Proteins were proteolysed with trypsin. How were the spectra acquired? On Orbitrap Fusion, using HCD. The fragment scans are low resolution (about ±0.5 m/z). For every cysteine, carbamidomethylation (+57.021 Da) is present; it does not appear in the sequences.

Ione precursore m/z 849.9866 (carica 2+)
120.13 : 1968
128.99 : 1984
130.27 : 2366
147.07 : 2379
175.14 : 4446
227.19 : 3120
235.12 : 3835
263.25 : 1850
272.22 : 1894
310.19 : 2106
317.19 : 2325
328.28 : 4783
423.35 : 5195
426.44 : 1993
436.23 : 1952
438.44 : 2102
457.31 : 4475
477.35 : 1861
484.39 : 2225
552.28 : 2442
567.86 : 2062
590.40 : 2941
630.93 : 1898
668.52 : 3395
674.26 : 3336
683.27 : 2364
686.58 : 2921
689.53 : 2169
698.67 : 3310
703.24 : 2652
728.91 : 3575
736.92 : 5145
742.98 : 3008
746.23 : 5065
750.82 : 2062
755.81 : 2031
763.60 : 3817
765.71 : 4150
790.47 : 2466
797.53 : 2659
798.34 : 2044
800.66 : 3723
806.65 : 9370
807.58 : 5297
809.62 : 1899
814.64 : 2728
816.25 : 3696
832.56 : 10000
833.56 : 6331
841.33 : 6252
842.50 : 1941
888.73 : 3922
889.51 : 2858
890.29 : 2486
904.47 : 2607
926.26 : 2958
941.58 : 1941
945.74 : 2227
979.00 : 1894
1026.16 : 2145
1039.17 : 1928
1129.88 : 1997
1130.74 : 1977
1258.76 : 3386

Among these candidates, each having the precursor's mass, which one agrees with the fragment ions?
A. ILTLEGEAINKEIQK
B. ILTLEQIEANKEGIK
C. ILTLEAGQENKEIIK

Choice B (ILTLEQIEANKEGIK). Count the b and y ions that match: 7 for A, 10 for B and 8 for C.

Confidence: near certain, 99%
Peak assignments:
y1	147.07
b2	227.19
b3-H2O	310.19
y3	317.19
b3	328.28
b4-H2O	423.35
b5-H2O	552.28
y12^2	686.58
b6	698.67
y13^2	736.92
parent-H2O^2	841.33
y8	888.73
y10	1129.88
y11	1258.76